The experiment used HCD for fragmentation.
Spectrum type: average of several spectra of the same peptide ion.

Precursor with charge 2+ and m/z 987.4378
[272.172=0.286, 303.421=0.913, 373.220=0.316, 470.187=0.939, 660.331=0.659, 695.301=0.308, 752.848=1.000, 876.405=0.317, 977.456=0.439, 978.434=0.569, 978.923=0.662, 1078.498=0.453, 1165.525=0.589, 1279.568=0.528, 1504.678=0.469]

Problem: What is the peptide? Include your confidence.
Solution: E[Glu->pyro-Glu]KDDPQNSTTTDTGETPR, 99%

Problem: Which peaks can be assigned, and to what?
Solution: 272.172 (y2), 373.220 (y3), 470.187 (b4), 660.331 (y6), 695.301 (b6), 752.848 (y14^2), 876.405 (y8), 977.456 (y9), 978.434 (precursor-18^2), 978.923 (precursor-17^2), 1078.498 (y10), 1165.525 (y11), 1279.568 (y12), 1504.678 (y14)

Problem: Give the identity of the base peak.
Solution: The peak at m/z 752.848 is assigned to y14^2, which represents the last 14 residues (PQNSTTTDTGETPR), charge 2+.

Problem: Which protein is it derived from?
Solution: Colicin I receptor (cirA, P17315), residues 211 to 228.

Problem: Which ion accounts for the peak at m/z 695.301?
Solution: m/z: 695.301 | Ion: b6 | Description: the first 6 residues (EKDDPQ), charge 1+